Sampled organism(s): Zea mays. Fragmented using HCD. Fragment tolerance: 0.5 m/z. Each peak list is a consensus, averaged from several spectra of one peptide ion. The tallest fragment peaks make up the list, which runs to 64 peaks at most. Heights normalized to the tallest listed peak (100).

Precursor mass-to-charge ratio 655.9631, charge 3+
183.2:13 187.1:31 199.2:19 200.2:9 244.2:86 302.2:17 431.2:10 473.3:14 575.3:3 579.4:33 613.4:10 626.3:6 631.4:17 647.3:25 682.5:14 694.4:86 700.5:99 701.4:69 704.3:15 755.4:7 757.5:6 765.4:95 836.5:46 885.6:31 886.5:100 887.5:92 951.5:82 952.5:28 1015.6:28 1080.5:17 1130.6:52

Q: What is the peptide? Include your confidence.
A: KVELDDWEDAADM[+15.9949]STPK, 99%

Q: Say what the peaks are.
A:
244.2,y2
579.4,y5
682.5,y12-H2O^2 or b6-H2O
694.4,y6
700.5,b6
765.4,y7
836.5,y8
886.5,b7
951.5,y9
952.5,y9+i
1015.6,b8
1080.5,y10
1130.6,b9

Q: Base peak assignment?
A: Assignment for m/z 886.5: b7, i.e. the first 7 residues (KVELDDW), charge 1+.

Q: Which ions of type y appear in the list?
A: y2, y5, y6, y7, y8, y9 and y10.

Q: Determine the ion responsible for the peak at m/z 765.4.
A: m/z 765.4 is y7: the last 7 residues (ADMSTPK), charge 1+.

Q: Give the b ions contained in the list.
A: b6, b7, b8 and b9.